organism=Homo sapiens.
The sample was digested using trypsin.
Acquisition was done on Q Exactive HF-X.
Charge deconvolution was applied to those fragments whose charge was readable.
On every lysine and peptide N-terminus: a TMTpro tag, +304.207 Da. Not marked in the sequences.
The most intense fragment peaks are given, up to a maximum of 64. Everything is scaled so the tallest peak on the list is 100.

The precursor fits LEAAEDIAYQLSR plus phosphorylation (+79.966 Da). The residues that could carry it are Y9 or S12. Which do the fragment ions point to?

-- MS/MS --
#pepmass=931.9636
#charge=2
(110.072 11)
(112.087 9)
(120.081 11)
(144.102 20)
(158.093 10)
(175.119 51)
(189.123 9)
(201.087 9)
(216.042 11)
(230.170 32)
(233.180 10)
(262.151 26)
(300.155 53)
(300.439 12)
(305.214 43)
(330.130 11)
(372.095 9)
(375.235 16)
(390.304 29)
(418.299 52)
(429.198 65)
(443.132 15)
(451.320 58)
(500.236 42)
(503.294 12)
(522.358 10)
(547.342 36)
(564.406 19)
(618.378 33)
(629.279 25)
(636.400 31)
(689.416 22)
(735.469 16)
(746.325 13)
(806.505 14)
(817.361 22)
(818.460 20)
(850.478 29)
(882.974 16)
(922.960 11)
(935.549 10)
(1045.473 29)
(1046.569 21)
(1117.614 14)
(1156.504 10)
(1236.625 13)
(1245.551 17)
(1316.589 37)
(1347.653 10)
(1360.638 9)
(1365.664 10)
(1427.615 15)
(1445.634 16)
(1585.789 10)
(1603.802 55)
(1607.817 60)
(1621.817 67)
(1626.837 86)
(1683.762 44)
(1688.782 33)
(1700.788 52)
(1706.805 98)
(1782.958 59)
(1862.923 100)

Site: Y9. Peptide: LEAAEDIAY[+79.9663]QLSR. The site that agrees with y2 at 262.151, y3 at 375.235 and y4 at 503.294 is Y9 and not S12.

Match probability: 0.99
Peak assignments:
| m/z | ion |
|---|---|
| 112.087 | imm. R-NH3 |
| 158.093 | y1-NH3 |
| 175.119 | y1 |
| 216.042 | imm. Y(ph) |
| 262.151 | y2 |
| 300.155 | internal DIA |
| 305.214 | whole tag |
| 375.235 | y3 |
| 390.304 | a1 |
| 418.299 | b1 |
| 429.198 | internal AEDI |
| 443.132 | internal AY[+79.9663]Q |
| 503.294 | y4 |
| 547.342 | b2 |
| 618.378 | b3 |
| 689.416 | b4 |
| 746.325 | y5 |
| 817.361 | y6 |
| 818.460 | b5 |
| 882.974 | parent-H3PO4²⁺ |
| 922.960 | parent-H2O²⁺ |
| 1045.473 | y8 |
| 1046.569 | b7 |
| 1117.614 | b8 |
| 1156.504 | y9-H2O |
| 1245.551 | y10 |
| 1316.589 | y11 |
| 1360.638 | b9 |
| 1427.615 | y12-H2O |
| 1445.634 | y12 |
| 1862.923 | parent |